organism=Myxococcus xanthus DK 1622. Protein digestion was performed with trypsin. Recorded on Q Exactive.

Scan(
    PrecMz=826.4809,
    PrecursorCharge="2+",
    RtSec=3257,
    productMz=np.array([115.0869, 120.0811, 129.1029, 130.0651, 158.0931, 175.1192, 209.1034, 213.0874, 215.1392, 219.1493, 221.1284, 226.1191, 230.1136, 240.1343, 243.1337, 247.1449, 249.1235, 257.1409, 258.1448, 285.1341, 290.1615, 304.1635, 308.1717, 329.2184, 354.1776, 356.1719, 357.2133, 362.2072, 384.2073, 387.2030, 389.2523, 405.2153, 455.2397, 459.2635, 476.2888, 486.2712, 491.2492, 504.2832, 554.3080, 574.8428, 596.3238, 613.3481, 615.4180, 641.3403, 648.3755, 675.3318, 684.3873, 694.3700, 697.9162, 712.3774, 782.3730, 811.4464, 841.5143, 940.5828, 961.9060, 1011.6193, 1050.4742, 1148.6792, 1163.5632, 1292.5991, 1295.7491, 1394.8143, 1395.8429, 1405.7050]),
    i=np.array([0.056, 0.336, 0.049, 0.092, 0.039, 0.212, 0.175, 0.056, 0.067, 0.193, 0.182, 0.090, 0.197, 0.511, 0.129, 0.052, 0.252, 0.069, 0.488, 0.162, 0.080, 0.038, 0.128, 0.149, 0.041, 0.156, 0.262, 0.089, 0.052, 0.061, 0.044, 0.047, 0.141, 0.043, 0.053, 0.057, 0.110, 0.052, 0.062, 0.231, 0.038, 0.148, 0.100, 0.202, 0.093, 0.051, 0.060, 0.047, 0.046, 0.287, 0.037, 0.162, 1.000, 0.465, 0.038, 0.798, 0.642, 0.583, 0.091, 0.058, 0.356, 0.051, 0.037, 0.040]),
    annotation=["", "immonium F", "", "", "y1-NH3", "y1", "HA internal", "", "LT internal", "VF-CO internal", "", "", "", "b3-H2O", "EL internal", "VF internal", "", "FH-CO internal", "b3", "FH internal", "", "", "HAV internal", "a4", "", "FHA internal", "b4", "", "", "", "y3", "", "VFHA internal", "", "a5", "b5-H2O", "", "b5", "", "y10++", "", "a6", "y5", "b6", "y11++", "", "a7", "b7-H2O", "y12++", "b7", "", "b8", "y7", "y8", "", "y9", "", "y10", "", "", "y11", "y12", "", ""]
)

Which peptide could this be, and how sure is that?
ASVVFHAVPELLTLR
Chance of being right: 0.99

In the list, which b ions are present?
b3, b4, b5, b6, b7 and b8.

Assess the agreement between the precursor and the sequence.
The mass error is +0.9 ppm, as the calculated m/z is 826.4801.

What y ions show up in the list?
y1, y3, y5, y7, y8, y9, y10, y11 and y12.

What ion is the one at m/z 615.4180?
m/z 615.4180 is identified as y5, representing the last 5 residues (LLTLR), charge 1+.